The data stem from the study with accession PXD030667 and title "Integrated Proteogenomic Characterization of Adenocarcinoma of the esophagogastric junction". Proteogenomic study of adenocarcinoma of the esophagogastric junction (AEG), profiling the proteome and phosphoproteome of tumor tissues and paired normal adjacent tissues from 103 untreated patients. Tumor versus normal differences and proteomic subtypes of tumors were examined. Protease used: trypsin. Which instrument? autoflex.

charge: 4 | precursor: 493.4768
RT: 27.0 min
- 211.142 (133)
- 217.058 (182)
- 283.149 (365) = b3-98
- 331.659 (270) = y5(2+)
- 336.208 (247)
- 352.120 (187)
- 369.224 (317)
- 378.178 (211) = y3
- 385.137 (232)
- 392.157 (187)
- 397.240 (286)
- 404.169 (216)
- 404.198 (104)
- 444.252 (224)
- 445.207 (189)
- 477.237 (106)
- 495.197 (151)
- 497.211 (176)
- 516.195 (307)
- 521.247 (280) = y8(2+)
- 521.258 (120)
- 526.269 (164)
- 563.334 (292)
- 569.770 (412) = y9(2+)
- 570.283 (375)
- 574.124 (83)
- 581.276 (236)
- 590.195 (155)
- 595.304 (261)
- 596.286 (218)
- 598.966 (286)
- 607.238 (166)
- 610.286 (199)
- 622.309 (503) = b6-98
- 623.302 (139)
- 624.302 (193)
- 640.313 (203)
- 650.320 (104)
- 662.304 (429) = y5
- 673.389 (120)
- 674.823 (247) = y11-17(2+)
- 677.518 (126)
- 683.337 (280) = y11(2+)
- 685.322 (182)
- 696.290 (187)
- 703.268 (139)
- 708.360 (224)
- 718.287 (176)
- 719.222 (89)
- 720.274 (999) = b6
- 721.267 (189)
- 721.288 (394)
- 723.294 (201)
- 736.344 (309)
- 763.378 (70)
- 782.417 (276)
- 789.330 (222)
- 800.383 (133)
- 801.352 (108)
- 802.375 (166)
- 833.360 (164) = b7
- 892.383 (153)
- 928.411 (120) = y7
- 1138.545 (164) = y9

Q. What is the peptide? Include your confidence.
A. {"RGS[+79.9663]PQNLPIEHHFAC[+57.0215]K": "secure, 99%"}

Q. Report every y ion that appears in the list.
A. y3, y5, y7, y8, y9 and y11.

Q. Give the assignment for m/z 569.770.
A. m/z 569.770 is identified as y9(2+), representing the last 9 residues (PIEHHFACK), charge 2+.

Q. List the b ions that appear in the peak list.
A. b6 and b7.

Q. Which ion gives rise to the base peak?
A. The m/z 720.274 peak is b6, meaning the first 6 residues (RGSPQN), charge 1+.